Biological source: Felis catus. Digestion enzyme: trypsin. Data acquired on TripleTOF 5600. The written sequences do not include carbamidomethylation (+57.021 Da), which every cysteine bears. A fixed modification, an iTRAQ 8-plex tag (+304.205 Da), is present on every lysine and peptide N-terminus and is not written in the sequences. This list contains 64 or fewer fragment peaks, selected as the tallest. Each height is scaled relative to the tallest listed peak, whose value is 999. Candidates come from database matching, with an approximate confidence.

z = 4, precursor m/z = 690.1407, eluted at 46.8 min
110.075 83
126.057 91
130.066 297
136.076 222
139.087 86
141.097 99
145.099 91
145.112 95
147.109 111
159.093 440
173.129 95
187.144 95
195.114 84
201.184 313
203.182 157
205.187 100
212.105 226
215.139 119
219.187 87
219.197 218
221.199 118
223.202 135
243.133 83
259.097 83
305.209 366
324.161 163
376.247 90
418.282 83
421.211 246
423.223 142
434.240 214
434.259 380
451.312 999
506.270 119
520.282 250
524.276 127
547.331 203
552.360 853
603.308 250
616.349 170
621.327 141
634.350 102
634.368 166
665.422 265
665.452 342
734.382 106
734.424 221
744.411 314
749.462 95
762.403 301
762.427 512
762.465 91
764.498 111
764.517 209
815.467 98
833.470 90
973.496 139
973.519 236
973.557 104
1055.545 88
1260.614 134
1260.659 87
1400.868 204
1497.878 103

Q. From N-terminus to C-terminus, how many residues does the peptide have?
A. Residue count: 19.

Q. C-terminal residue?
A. Lysine, written K.

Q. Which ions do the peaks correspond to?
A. 451.312 y1 +K, 552.360 y2 +T, 665.452 y3 +L, 764.517 y4 +V, 1400.868 y10, 749.462 y11++ +P, 434.259 b1 +E, 547.331 b2 +I, 634.368 b3 +S, 762.427 b4 +Q, 973.519 b6 +PN, 1260.659 b8 +WT, 616.349 b3-H2O, 744.411 b4-H2O, 187.144 int(TL-CO), 195.114 int(PP), 215.139 int(TL), 423.223 int(PPEV), 621.327 int(PPPEVT), 159.093 imm W, 305.209 tag ion

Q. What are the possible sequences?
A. EISQPNWTPPPEVTLVLTK
ID confidence: secure

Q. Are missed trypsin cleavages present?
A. Zero.